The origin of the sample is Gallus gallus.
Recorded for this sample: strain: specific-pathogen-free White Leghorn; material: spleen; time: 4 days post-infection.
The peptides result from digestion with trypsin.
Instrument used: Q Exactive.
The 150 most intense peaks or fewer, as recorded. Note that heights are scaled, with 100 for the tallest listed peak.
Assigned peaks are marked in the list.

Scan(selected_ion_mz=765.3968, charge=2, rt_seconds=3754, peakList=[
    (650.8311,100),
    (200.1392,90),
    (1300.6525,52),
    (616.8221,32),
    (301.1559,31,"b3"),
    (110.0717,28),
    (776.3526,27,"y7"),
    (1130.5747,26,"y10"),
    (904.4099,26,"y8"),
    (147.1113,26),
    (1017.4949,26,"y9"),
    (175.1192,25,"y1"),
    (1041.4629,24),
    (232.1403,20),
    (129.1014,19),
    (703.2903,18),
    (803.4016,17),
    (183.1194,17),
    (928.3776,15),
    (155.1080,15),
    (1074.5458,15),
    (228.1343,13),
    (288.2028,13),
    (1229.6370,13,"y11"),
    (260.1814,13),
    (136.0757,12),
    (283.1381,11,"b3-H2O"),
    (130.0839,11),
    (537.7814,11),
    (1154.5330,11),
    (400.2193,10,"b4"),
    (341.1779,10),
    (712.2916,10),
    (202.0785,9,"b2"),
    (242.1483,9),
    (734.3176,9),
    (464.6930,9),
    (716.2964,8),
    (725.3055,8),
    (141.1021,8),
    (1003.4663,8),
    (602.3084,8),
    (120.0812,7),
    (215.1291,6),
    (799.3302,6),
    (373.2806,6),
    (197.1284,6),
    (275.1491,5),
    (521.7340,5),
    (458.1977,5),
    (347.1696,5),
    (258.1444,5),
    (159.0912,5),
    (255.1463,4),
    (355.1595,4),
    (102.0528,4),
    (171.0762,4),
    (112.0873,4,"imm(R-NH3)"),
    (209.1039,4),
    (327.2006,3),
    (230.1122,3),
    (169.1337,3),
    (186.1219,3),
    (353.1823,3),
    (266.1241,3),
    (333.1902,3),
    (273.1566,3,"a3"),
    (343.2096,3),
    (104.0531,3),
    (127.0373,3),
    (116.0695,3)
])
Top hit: NSVVLLQGGEETQR, very strong, 99%
Precursor error: -3.6 ppm; Observed mass: 1528.779 Da